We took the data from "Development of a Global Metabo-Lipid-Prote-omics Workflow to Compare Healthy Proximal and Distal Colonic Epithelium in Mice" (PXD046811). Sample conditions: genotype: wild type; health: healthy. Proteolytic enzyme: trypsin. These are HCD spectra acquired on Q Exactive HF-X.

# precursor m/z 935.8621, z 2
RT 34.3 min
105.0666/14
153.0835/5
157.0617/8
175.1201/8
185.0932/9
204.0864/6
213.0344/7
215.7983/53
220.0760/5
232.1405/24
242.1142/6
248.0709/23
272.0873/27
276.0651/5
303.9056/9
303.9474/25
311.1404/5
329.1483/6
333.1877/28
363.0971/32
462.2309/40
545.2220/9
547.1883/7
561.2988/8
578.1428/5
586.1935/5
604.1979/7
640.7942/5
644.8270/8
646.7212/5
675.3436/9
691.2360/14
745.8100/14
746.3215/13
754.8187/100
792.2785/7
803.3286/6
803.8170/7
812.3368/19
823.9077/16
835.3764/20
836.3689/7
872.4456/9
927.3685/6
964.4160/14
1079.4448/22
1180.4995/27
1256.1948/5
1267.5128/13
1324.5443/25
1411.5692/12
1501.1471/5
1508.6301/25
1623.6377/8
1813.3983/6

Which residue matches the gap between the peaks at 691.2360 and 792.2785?
Taking the difference yields 101.0425, in agreement with threonine (T), residue mass 101.0477.

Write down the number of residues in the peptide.
Length: 17 residues.

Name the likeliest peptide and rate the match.
SC(cam)DPSGSTDEC(cam)NVETGR
Conf.: 99%
Other contenders: n/a

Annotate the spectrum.
y(1) = 175.12; internal-PS = 185.09; a(2) = 220.08; y(2) = 232.14; internal-PSG = 242.11; b(2) = 248.07; internal-C(cam)D = 276.07; internal-PSGS = 329.15; y(3) = 333.19; b(3) = 363.10; y(4) = 462.23; internal-PSGSTD = 545.22; b(5) = 547.19; y(5) = 561.30; b(6)-H2O = 586.19; b(6) = 604.20; y(6) = 675.34; b(7) = 691.24; y(14)-H2O²⁺ = 745.81; y(14)²⁺ = 754.82; b(8) = 792.28; y(15)-H2O²⁺ = 803.33; y(15)-NH3²⁺ = 803.82; y(15)²⁺ = 812.34; y(7) = 835.38; y(8) = 964.42; y(9) = 1079.44; y(10) = 1180.50; y(11) = 1267.51; y(12) = 1324.54; y(13) = 1411.57; y(14) = 1508.63; y(15) = 1623.64